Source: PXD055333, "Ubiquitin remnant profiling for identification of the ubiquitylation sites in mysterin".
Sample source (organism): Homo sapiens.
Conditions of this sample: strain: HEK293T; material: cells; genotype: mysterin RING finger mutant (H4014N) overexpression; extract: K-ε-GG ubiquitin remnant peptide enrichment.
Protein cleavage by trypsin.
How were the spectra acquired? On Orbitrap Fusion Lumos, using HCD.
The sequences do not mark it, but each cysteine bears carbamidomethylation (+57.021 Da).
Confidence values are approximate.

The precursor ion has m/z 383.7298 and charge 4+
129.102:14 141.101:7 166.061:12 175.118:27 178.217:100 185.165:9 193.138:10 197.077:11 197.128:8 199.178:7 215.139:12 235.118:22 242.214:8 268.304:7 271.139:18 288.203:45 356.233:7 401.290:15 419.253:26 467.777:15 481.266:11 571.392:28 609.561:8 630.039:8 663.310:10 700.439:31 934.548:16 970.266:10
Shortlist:
1. LK[GG]LEPHEGLLLR (prob. 99%)
Formula: C69H118N20O19 | Matched intensity: 48% | Bonds covered: 8 of 11 | Protein match: Amino acid transporter heavy chain SLC3A2 (SLC3A2, P08195) | Residues: 614-625 | Taxon: Homo sapiens | Observed mass: 1530.890 Da | Residues whose order the peaks leave open: L1-K2, L3-E4, G8-L9
Fragment ions: y1 at 175.118; y2 at 288.203; y3 at 401.290; y5 at 571.392; y6 at 700.439; y7 2+ at 419.253; y8 at 934.548; y8 2+ at 467.777; b2 at 356.233; b7 2+ at 481.266; internal-PH at 235.118